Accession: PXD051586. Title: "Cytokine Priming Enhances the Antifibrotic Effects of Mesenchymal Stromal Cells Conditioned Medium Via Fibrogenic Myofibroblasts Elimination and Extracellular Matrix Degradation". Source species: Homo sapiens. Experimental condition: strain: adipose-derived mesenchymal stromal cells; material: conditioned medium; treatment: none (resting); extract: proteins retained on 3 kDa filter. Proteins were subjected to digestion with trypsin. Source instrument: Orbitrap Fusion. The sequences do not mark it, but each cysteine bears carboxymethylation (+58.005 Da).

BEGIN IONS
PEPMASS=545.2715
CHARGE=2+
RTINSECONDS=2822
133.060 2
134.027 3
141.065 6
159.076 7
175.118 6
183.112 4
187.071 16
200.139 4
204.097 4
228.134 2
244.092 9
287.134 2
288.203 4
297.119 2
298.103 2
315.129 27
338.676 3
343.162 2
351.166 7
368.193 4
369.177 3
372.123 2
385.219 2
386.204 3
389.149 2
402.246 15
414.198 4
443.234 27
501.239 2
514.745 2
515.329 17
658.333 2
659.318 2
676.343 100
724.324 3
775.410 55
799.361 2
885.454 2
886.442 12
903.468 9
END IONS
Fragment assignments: 676.34 (y5); 775.41 (y6); 315.13 (b3); 515.33 (y4); 187.07 (b2); 402.25 (y3); 886.44 (y7-NH3); 903.47 (y7); 244.09 (int DQ); 159.08 (a2); 175.12 (y1); 288.20 (y2); 414.20 (b4); 200.14 (int QV-CO); 338.68 (y5++); 386.20 (a4); 297.12 (b3-H2O); 385.22 (y3-NH3); 659.32 (y5-NH3); 228.13 (int QV); 389.15 (int QVC); 287.13 (a3); 343.16 (int DQV); 298.10 (b3-NH3); 501.24 (y8-NH3++)
Ranked matches:
#1 ADQVCINLR (prob. 0.99)
Modifications: only the fixed ones
Molecular formula: C44H76N14O16S
Precursor error: +0.0 ppm
Share of listed intensity explained: 81%
Protein: EGF-containing fibulin-like extracellular matrix protein 1 (EFEMP1, Q12805)
Position in protein: 186-194
Order not shown by the fragments: A1-D2